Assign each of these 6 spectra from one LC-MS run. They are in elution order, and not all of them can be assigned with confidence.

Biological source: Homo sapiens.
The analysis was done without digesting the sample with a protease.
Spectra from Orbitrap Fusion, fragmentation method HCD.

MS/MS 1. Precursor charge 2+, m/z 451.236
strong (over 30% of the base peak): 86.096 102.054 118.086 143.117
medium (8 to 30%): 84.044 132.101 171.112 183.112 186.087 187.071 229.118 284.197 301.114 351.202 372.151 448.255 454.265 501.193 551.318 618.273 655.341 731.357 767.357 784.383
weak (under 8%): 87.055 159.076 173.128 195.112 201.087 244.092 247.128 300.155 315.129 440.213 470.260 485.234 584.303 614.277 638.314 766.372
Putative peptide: VALGEGQEV
Posterior probability: 55%
Other contenders: AVLGAGGEEV 20%; GIENIQEV 10%; anything else 15%
The evidence is split between these peptides.
Precursor neutral mass: 900.457 Da
Fragment matches (top candidate): 86.096 L/I immonium, 118.086 y1, 143.117 a2, 102.054 E immonium, 784.383 b8, 84.044 E-H2O immonium, 171.112 b2, 229.118 y2-H2O, 655.341 b7, 767.357 b8-NH3, 731.357 y7, 187.071 int(GE), 284.197 b3, 372.151 int(GEGQ), 186.087 int(GQ), 618.273 y6, 315.129 int(EGQ), 638.314 b7-NH3, 470.260 b5, 247.128 y2, 244.092 int(GEG), 159.076 int(GE-CO), 300.155 int(LGE), 766.372 b8-H2O

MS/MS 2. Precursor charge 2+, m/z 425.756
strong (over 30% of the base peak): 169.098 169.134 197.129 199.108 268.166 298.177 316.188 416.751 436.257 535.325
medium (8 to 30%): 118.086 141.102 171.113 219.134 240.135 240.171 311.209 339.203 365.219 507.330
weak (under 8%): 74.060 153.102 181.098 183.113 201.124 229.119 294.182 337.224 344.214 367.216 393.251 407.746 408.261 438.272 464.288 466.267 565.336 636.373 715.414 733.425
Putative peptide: PVAPAVPTV
Posterior probability: 98%
Other contenders: none close
Elemental formula: C40H67N9O11
Bond coverage: 7 of 8
Precursor neutral mass: 849.497 Da
Order not fixed by the main ion series: P1-V2
Fragment matches: 535.325 b6, 316.188 y3, 268.166 b3, 169.098 int(AP), 416.751 prec-H2O^2+, 169.134 a2, 197.129 b2, 436.257 b5, 298.177 y3-H2O, 199.108 int(PT), 171.113 int(VA), 219.134 y2, 240.135 int(APA), 507.330 a6, 118.086 y1, 339.203 int(VAPA), 141.102 int(AP-CO), 365.219 b4, 240.171 a3, 408.261 a5, 733.425 b8, 181.098 int(PT-H2O), 636.373 y7-H2O, 74.060 T immonium, 201.124 y2-H2O, 715.414 b8-H2O, 565.336 y6-H2O, 337.224 a4, 466.267 int(PAVPT)

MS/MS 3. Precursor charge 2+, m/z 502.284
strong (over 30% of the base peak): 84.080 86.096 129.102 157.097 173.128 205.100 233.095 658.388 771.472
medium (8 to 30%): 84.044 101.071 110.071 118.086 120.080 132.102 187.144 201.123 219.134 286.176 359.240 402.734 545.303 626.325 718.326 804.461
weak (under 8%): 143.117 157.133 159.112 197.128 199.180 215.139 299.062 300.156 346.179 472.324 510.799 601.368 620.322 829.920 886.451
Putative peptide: no reliable match
Precursor neutral mass: 1002.553 Da

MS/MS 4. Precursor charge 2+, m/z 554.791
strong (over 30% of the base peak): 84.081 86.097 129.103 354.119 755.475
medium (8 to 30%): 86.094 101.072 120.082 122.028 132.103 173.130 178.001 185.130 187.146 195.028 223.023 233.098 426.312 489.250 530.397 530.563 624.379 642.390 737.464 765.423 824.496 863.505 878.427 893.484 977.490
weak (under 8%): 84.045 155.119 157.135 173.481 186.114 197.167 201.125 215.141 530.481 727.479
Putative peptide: unassigned
Precursor neutral mass: 1107.567 Da

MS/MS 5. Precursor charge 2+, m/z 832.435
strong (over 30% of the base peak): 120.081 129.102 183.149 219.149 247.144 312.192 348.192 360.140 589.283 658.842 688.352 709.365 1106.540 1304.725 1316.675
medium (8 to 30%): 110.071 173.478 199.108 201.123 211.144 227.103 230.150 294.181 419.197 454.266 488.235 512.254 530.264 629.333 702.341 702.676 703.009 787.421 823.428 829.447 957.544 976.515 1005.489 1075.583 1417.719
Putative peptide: not identified
Precursor neutral mass: 1662.855 Da

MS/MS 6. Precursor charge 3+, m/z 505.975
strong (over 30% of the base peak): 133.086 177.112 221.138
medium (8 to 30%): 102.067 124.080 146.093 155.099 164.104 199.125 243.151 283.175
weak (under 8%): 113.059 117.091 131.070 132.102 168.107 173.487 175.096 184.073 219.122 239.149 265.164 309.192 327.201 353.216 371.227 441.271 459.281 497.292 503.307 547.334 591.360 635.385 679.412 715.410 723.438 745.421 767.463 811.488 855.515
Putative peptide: no peptide assigned
Precursor neutral mass: 1514.903 Da